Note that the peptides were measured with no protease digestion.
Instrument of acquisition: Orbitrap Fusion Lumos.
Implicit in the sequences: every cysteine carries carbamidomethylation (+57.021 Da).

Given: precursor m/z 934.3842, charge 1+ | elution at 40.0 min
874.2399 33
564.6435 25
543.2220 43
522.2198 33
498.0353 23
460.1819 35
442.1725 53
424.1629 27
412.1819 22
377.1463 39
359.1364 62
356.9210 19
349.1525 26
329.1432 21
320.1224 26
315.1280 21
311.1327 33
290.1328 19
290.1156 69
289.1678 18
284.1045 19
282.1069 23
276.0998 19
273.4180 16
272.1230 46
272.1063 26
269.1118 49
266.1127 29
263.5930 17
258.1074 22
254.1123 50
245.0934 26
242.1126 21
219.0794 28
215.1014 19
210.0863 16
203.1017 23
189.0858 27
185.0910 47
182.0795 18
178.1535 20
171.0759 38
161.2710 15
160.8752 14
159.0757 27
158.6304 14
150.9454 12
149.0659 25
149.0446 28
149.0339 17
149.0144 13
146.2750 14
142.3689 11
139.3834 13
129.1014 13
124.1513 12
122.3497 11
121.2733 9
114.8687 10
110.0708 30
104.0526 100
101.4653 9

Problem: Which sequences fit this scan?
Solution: TGMSTTSSY
Posterior probability: 99%

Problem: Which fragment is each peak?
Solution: 104.0526 imm M; 159.0757 b2; 182.0795 y1; 269.1118 y2; 272.1230 internal-STT-H2O; 276.0998 internal-GMS; 290.1156 b3; 290.1328 internal-STT; 349.1525 a4; 359.1364 b4-H2O; 377.1463 b4; 460.1819 b5-H2O

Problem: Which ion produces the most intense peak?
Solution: mz=104.0526; ion=imm M; description=the immonium ion of methionine

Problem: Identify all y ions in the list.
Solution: y1 and y2.